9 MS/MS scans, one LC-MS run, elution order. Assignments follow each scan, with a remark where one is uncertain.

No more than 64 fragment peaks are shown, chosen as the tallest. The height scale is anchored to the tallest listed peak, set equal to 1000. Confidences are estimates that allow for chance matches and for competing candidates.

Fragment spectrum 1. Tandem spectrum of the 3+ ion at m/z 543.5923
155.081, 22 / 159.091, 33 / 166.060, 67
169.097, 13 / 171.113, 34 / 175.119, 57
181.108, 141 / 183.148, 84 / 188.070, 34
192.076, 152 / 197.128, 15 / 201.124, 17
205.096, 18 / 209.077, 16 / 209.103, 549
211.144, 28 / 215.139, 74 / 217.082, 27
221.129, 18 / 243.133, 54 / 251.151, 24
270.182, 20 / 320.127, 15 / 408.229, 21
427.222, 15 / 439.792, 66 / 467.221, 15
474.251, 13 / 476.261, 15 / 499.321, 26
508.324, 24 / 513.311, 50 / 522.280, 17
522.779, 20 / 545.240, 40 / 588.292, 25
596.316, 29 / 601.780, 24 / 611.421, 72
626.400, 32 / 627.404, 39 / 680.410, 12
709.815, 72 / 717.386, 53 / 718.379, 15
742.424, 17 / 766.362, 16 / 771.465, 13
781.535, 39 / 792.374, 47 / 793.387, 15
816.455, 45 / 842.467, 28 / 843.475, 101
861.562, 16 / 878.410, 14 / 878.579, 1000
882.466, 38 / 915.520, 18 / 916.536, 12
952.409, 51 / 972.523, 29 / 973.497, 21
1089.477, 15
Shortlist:
- PITDLHC[Carbamidomethyl]GFGGPMAR, highly likely, 90%
Formula: C70H109N21O20S2 | Calculated mass: 1627.7599 Da | Bond coverage: 9 of 14 | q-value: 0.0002 | Specificity: one end was not made by the enzyme
Assigned peaks: y1 175.119, y4 474.251, y6 588.292, y8 792.374, y9 952.409, y10 1089.477, y10++ 545.240, y11++ 601.780, y13++ 709.815, y14++ 766.362, b2 211.144, b4 427.222, a2 183.148

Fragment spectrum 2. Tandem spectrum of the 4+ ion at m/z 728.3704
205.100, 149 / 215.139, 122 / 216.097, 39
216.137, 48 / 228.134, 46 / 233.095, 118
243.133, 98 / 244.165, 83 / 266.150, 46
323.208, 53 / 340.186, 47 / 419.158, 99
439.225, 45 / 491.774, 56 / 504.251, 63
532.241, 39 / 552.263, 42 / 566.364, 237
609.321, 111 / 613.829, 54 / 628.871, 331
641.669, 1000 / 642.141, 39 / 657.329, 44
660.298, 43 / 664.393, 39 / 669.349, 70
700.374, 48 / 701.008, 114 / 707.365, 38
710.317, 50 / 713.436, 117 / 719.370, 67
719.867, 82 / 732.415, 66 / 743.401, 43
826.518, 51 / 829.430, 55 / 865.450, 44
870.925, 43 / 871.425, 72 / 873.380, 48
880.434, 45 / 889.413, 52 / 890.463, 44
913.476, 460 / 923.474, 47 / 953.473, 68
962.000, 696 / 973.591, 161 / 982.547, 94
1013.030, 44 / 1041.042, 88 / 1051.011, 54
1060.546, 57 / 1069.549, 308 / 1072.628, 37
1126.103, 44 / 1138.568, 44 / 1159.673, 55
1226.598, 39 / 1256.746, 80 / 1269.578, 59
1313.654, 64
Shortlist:
- TMEGIGAIGGTPPAFNRPAPGADFAPNKR, highly likely, 90%
Formula: C128H200N38O38S | Calculated mass: 2909.4606 Da | Bond coverage: 10 of 28 | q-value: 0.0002 | Specificity: one end was not made by the enzyme
Assigned peaks: y6 732.415, y15++ 829.430, y17++ 913.476, y17+++ 609.321, y18++ 962.000, y18+++ 641.669, y20++ 1041.042, y21++ 1069.549, y22++ 1126.103, b2 233.095, b4 419.158, b5 532.241, b7 660.298, y21-H2O++ 1060.546, a2 205.100, a5 504.251, internal-GGT 216.097, internal-GIG 228.134, internal-PPA 266.150

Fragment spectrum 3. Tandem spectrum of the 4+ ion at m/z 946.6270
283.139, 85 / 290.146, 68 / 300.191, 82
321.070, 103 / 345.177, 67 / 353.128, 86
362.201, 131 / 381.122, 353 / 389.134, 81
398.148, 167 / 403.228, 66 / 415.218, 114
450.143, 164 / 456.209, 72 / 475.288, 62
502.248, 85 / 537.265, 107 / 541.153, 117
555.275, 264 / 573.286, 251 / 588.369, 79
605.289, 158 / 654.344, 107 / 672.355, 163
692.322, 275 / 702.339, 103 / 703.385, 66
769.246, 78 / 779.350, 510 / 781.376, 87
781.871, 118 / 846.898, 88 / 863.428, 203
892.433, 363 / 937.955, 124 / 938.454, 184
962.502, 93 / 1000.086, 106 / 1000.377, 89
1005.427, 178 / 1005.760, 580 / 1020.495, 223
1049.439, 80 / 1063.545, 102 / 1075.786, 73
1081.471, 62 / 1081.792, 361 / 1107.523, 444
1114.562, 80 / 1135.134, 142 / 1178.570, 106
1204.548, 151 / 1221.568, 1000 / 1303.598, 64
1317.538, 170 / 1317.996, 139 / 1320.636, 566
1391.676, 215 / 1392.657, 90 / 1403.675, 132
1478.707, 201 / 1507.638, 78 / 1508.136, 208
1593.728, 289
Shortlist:
- YGC[Carbamidomethyl]C[Carbamidomethyl]PMPNAVC[Carbamidomethyl]C[Carbamidomethyl]SDHLHC[Carbamidomethyl]C[Carbamidomethyl]PQDTVC[Carbamidomethyl]DLIQSK picked at isotope +1, about even, 60%
- YGC[Carbamidomethyl]C[Carbamidomethyl]PMPN[Deamidated]AVC[Carbamidomethyl]C[Carbamidomethyl]SDHLHC[Carbamidomethyl]C[Carbamidomethyl]PQDTVC[Carbamidomethyl]DLIQSK, less likely, 20%
- other, less likely, 20%
Assigned peaks under the best match: y3 362.201, y4 475.288, y5 588.369, y7 863.428, y8 962.502, y9 1063.545, y10 1178.570, y12 1403.675, y12++ 702.339, y25++ 1507.638, y25+++ 1005.427, b3 381.122, b4 541.153, b6 769.246, y3-NH3 345.177, a3 353.128, y25+++ iso1 1005.760, y25++ iso1 1508.136

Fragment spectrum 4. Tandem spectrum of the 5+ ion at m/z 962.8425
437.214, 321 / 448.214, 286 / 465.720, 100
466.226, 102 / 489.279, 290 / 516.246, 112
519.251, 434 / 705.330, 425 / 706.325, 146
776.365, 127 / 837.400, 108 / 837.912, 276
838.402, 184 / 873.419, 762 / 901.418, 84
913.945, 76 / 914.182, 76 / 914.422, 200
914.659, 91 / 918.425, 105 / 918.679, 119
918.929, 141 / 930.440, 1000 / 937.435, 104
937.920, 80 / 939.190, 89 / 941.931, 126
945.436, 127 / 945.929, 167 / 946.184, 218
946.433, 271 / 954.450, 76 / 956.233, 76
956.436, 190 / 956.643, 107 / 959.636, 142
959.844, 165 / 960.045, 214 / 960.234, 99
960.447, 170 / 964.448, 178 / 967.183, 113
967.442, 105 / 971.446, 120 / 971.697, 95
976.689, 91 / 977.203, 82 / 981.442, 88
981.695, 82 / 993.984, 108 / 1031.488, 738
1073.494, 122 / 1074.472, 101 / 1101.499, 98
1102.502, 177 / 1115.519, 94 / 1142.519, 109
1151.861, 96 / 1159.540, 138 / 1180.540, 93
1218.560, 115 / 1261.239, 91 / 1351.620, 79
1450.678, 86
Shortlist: none found

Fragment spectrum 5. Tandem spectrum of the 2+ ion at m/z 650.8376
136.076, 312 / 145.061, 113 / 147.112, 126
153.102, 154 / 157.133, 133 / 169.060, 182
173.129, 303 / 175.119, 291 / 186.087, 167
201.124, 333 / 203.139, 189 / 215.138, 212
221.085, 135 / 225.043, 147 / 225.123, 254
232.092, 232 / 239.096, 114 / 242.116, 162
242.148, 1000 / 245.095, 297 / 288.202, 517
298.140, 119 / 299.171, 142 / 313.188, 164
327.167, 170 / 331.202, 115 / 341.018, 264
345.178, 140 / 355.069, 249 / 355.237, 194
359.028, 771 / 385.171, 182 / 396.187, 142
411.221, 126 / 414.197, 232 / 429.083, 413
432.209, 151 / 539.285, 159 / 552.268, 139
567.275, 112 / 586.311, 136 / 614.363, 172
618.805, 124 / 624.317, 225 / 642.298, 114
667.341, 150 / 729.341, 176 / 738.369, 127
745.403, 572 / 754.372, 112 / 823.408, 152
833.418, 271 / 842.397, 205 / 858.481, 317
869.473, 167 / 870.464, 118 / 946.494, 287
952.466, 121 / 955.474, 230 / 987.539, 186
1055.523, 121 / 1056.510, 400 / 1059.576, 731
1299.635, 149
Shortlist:
- SGSISPAELQQAL, highly likely, 90%
Formula: C55H93N15O21 | Calculated mass: 1299.6670 Da | Bond coverage: 7 of 12 | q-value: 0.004 | Specificity: one end was not made by the enzyme
Assigned peaks: y2 203.139, y3 331.202, y8 869.473, b2 145.061, b3 232.092, b4 345.178, b5 432.209, b8 729.341, y3-H2O 313.188, b4-H2O 327.167, b5-H2O 414.197, b10-H2O 952.466

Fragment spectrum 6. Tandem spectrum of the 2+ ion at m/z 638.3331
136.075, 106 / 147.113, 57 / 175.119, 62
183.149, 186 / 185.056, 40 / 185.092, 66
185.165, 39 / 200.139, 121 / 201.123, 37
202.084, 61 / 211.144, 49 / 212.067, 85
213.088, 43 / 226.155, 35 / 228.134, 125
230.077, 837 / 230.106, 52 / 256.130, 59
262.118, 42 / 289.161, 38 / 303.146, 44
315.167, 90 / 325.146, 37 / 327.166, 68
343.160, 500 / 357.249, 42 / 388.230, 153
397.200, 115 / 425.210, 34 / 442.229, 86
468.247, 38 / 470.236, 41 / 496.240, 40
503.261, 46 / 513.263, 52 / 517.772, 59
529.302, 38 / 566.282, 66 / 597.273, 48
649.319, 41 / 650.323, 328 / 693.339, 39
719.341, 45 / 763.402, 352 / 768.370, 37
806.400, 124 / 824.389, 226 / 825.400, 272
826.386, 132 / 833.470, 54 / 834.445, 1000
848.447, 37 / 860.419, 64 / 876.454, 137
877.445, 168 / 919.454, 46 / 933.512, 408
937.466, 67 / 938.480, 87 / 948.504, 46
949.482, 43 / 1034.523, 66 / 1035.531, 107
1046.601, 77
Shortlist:
- DNLVAIFDVNR, almost certain, 99%
Formula: C56H90N16O18 | Calculated mass: 1274.6619 Da | Bond coverage: 9 of 10 | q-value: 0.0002 | Specificity: one end was not made by the enzyme
Assigned peaks: y1 175.119, y2 289.161, y3 388.230, y4 503.261, y5 650.323, y6 763.402, y7 834.445, y8 933.512, y9 1046.601, b2 230.077, b3 343.160, b4 442.229, b5 513.263, b2-H2O 212.067, b3-H2O 325.146, b5-NH3 496.240, a2 202.084, a3 315.167, internal-NL-CO 200.139, internal-NL 228.134

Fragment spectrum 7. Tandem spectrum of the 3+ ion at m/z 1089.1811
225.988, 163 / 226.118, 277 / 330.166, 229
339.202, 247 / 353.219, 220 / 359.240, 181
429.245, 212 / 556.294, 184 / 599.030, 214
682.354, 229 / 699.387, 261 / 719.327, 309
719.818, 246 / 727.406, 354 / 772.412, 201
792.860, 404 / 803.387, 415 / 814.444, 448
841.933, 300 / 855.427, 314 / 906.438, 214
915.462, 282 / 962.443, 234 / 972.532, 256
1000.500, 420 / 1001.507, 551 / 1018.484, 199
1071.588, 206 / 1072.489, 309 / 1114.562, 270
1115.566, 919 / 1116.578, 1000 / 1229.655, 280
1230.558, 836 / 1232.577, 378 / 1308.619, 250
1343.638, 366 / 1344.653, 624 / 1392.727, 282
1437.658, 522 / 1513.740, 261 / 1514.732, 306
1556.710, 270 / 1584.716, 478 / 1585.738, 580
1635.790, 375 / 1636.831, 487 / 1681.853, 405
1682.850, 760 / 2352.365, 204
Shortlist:
- Q[Deamidated]FRPPMGGYC[Carbamidomethyl]LEFPAGLIDDGESPEAAALR, less likely, 35%
- QFRPPMGGYC[Carbamidomethyl]LEFPAGLIDDGESPEAAALR picked at isotope +1, less likely, 15%
- QFR[Deamidated]PPMGGYC[Carbamidomethyl]LEFPAGLIDDGESPEAAALR, less likely, 5%
- other, about even, 45%
Assigned peaks under the best match: y3 359.240, y7 727.406, y8 814.444, y10 1000.500, y12 1230.558, y13 1343.638, y15 1513.740, y17 1681.853, b12++ 719.327, b13 1584.716, b13++ 792.860, b18++ 1018.484, y18-NH3++ 906.438, a13 1556.710, internal-PAG 226.118, internal-PAGL 339.202, y15 iso1 1514.732, y17 iso1 1682.850

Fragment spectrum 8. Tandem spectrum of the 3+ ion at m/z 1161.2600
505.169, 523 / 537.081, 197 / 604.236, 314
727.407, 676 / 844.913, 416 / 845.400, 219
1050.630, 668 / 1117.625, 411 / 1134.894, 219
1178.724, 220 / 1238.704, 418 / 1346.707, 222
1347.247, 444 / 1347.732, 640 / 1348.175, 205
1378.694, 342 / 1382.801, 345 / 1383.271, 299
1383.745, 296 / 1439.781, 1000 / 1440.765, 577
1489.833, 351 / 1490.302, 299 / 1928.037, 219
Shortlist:
- C[Carbamidomethyl]TNEVNASMLQSQQEIIEN[Deamidated]LKPLLPAGIQNK, less likely, 25%
- C[Carbamidomethyl]TNEVNASMLQSQQ[Deamidated]EIIENLKPLLPAGIQNK, less likely, 15%
- C[Carbamidomethyl]TNEVNASMLQSQ[Deamidated]QEIIENLKPLLPAGIQNK, less likely, 15%
- other, about even, 45%
Same sequence; the site is what is uncertain.
Assigned peaks under the best match: y7 727.407, y10 1050.630, y11 1178.724, y20++ 1117.625, y24++ 1347.247, y26++ 1439.781, b4 505.169, b5 604.236

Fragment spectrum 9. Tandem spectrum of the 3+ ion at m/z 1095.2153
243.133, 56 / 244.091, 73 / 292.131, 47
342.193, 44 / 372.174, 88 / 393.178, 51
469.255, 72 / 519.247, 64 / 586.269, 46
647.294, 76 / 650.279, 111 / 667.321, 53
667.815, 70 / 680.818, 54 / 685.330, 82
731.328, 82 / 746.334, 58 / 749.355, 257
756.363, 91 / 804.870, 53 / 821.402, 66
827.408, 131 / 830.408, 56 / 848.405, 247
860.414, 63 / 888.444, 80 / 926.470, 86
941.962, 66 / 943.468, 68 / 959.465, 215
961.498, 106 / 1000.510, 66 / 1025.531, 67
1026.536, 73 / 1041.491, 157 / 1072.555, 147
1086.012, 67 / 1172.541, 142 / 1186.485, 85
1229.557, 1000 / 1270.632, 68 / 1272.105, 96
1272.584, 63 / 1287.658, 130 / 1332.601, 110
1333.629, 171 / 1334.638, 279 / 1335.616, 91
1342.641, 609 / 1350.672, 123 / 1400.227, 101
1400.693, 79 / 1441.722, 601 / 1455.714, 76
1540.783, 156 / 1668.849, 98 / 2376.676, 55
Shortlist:
- ELELVEDVWRGEAQDLLSQIAQLQEENK picked at isotope +1, more likely than not, 75%
- ELELVEDVWRGEAQ[Deamidated]DLLSQIAQLQEENK, less likely, 10%
The 1 Da shift has two readings: isotope or deamidation.
Assigned peaks under the best match: y4 519.247, y5 647.294, y7 888.444, y8 959.465, y9 1072.555, y11 1287.658, b2 243.133, b3 372.174, b12 1455.714, b16++ 941.962, y11-NH3 1270.632

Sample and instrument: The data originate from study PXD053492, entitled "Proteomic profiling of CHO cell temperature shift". The sample was obtained from Cricetulus griseus. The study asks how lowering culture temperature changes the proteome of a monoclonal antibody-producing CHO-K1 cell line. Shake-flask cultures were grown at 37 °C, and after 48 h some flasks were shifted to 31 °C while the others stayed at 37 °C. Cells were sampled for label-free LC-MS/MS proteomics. Peptides were generated by digestion with trypsin. Recorded with HCD fragmentation (instrument: Orbitrap Eclipse).